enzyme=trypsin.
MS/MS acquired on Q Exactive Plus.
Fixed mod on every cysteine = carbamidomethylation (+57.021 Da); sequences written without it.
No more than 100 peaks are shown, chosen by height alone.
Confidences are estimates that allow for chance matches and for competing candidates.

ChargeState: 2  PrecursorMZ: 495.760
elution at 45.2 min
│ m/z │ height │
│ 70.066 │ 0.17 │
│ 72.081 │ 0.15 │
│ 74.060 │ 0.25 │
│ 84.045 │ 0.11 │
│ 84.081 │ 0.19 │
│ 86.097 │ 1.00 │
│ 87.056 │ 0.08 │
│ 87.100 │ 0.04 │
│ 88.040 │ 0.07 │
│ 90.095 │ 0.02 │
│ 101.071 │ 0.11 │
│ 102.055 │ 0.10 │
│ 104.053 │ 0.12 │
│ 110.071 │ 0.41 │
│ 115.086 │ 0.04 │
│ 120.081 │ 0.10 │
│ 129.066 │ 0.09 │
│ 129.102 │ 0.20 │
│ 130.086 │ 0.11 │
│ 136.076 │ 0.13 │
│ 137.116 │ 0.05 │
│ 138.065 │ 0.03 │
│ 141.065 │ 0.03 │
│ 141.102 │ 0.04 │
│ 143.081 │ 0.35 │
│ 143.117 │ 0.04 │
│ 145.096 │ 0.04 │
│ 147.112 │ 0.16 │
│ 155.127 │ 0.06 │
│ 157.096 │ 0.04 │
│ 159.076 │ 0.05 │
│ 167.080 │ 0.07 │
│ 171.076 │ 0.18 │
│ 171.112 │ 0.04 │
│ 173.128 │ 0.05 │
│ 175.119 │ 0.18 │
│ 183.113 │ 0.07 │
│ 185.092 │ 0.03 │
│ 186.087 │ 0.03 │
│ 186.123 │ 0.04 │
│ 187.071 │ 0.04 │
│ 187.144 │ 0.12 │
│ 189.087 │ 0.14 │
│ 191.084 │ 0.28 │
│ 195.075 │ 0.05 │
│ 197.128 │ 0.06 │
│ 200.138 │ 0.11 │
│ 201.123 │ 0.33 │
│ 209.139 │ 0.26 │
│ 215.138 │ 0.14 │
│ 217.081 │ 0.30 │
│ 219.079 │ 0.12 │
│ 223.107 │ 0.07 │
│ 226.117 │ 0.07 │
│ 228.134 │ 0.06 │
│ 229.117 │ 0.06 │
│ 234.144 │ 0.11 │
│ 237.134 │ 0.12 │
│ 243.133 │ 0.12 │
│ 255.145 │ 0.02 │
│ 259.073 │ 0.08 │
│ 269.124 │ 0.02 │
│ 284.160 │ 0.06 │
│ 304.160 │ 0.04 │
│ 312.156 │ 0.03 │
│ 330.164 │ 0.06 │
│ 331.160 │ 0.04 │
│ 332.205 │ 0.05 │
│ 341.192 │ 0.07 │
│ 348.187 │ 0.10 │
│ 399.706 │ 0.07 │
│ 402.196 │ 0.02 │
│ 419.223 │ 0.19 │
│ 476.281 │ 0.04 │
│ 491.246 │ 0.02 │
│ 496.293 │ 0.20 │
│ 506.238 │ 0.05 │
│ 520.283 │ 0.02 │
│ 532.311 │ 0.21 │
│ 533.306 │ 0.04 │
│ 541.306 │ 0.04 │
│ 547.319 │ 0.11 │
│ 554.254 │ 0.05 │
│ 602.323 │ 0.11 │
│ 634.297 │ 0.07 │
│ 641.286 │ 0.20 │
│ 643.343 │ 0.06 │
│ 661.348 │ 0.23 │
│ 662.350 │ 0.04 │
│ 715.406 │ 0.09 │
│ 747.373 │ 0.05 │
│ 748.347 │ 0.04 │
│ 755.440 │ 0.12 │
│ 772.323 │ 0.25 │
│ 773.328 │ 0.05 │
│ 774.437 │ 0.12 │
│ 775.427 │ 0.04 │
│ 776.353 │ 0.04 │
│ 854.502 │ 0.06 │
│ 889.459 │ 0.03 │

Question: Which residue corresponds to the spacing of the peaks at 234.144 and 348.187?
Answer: The gap is 114.043, which matches asparagine (N), residue mass 114.043.

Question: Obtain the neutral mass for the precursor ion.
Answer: Result 989.505 Da; calc: (m/z − 1.00728) × 2.

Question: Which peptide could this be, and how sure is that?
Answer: TDLEIANSK
Certainty: 99%

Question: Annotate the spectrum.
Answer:
imm L/I 86.097
b2 217.081
a1 74.060
y6 661.348
y5 532.311
y1-H2O 129.102
y4 419.223
imm K-NH3 84.081
y1 147.112
a2 189.087
y7 774.437
imm E-H2O 84.045
y2 234.144
y1-NH3 130.086
y3 348.187
imm E 102.055
imm N 87.056
imm D 88.040
b3 330.164
y6-H2O 643.343
y6 iso1 662.350
y3-NH3 331.160
imm L/I iso1 87.100
y8 889.459
b3-H2O 312.156
y4-NH3 402.196

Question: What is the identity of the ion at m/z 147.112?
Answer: Peak m/z 147.112 -> y1: the last residue (K), charge 1+.

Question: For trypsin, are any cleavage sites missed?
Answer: It has none.

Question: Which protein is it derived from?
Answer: Phosphatidylinositol 4-phosphate 3-kinase C2 domain-containing subunit alpha (Pik3c2a, Q61194), residues 244 to 252.

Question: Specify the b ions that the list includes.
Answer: b2 and b3.